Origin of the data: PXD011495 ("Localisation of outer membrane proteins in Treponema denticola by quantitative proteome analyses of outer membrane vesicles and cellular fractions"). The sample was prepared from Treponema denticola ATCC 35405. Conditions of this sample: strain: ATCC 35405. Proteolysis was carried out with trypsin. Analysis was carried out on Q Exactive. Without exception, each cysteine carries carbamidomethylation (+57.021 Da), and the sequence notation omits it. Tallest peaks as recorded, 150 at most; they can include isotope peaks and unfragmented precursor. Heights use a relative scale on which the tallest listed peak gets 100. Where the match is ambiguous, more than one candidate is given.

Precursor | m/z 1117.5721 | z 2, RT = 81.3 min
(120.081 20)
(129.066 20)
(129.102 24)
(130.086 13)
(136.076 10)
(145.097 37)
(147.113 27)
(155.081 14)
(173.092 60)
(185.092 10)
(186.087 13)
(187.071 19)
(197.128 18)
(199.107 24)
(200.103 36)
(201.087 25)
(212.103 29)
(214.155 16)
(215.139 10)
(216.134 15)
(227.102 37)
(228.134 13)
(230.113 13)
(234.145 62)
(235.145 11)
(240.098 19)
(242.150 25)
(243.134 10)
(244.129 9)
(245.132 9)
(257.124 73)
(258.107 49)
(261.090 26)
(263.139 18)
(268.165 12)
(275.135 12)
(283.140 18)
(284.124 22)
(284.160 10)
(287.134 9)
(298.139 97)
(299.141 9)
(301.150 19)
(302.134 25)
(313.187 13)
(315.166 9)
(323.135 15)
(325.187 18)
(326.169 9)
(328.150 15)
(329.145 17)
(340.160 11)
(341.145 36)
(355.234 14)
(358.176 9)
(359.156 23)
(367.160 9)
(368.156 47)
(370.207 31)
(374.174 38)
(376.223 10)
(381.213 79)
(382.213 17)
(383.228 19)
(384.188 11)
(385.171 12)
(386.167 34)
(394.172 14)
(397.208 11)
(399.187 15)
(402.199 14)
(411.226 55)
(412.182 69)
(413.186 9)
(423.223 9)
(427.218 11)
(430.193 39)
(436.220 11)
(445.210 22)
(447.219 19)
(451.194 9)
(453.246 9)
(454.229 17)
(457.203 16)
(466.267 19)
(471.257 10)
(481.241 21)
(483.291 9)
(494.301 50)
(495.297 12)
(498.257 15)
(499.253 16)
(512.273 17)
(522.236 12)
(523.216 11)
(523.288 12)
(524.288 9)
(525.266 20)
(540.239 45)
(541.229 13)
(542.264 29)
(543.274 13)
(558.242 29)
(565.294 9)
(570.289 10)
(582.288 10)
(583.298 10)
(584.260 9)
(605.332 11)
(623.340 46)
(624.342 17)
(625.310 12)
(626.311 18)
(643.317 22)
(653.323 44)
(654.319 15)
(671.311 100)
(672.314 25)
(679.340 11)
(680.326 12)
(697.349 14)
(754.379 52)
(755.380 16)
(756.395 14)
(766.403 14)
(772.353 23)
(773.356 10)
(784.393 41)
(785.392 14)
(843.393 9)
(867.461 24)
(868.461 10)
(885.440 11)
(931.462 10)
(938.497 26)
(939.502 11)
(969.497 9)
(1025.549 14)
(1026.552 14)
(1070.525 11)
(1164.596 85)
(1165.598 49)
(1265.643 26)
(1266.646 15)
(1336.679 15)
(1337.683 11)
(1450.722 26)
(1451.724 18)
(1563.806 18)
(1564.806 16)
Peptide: TAEGAQLLNATPEALMEIFSK
ID confidence: confident
Modified residues: none
Mass error: -0.2 ppm
Matched intensity: 68%
Bond coverage: 17 of 20
Protein match: peptidylprolyl isomerase (TDE_1658, Q73M52)
Taxon: Treponema denticola
Neutral mass: 2233.130 Da
Labelled peaks:
671.31 internal PEALME
298.14 internal PEA
1164.60 y10
381.21 y3
257.12 internal GAQ
412.18 b5-H2O
234.15 y2
173.09 b2
411.23 internal PEAL
754.38 y6
494.30 y4
1165.60 y10 isotope
258.11 internal AEG
623.34 y5
540.24 b6-H2O
653.32 b7-H2O
430.19 b5
374.17 internal LME
227.10 internal PE
145.10 a2
200.10 internal AQ
341.15 b4-H2O
386.17 internal EGAQ
370.21 internal GAQL
542.26 internal PEALM
147.11 y1
261.09 internal ME
1265.64 y11
1450.72 y13
938.50 y8
302.13 b3
672.31 internal PEALME isotope
201.09 internal AE
242.15 internal QL
867.46 y7
199.11 internal TP
129.10 y1-H2O
359.16 b4
284.12 b3-H2O
445.21 internal EALM
120.08 imm. F
129.07 internal GA
187.07 internal EG
240.10 internal AEG-H2O
1563.81 y14
1451.72 y13 isotope
329.15 internal AEGA
624.34 y5 isotope
382.21 y3 isotope
755.38 y6 isotope
214.16 internal QL-CO
1564.81 y14 isotope
399.19 internal ATPE
328.15 internal TPE
216.13 y2-H2O
1266.65 y11 isotope
1336.68 y12
766.40 b8-H2O
355.23 internal QLL
402.20 a5
155.08 b2-H2O
541.23 b6-NH3
186.09 internal NA
313.19 internal AQL
130.09 y1-NH3
228.13 internal LN
939.50 y8 isotope
384.19 internal NATP
1337.68 y12 isotope
605.33 y5-H2O
215.14 internal EI-CO
243.13 internal EI
868.46 y7 isotope
413.19 b5-H2O isotope
969.50 b10
299.14 internal PEA isotope
287.13 internal NAT
245.13 internal LM